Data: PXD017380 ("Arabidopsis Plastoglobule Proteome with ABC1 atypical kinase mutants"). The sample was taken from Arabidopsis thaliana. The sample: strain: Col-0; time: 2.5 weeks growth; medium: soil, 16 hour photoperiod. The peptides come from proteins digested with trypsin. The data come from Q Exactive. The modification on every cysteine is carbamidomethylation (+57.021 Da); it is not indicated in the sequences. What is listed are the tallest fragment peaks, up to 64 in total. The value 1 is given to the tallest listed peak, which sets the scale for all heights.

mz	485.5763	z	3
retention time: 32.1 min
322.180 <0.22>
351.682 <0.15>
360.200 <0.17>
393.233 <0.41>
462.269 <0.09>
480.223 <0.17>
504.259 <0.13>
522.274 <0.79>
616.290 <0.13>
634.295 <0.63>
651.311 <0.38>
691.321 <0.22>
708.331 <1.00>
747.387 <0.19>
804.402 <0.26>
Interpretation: GPHGIGDLGEEAFR
Certainty: probable, 90%
Modifications: none | Theoretical neutral mass: 1453.6950 Da | Cleavages seen: 4 of 13 | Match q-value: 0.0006
Marked peaks:
522.274  y4
651.311  y5
708.331  y6
634.295  b7
747.387  b8
804.402  b9
504.259  y4-H2O
616.290  b7-H2O